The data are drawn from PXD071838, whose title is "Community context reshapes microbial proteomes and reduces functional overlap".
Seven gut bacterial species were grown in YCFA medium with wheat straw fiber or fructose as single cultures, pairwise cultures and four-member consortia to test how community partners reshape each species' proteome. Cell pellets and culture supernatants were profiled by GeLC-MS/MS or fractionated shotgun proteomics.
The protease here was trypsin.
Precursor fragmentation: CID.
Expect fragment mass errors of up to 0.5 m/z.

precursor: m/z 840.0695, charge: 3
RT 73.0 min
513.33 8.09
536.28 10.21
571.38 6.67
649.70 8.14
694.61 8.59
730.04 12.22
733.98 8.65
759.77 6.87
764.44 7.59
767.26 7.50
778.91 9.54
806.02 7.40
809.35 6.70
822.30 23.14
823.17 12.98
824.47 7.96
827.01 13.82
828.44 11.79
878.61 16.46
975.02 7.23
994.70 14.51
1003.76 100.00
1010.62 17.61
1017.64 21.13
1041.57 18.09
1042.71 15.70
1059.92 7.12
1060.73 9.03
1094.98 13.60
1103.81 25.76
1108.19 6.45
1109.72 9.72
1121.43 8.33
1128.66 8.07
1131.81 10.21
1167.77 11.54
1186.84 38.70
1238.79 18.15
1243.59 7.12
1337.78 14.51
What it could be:
1. ALQSIGFETIASGDSYNDLEM(ox)IK, probability 0.99
Mods: oxidation on M21 | Formula: C109H172N26O40S | Monoisotopic mass: 2517.1945 Da | Precursor mass error: -3.1 ppm | Share of listed intensity explained: 57% | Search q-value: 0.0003 | Order not fixed by the main ion series: A1-L2, S4-I5, F7-I10, S12-G13, E20-I22
Explained peaks: 513.33 (b5), 536.28 (y4), 649.70 (y5), 694.61 (y12^2), 730.04 (y13^2), 764.44 (y6), 878.61 (y7), 975.02 (y17^2), 994.70 (y18-H2O^2), 1003.76 (y18^2), 1041.57 (y8), 1060.73 (b10), 1103.81 (y20^2), 1121.43 (b21-H2O^2), 1128.66 (y9), 1131.81 (b11), 1167.77 (y21^2), 1186.84 (b22^2), 1243.59 (y10)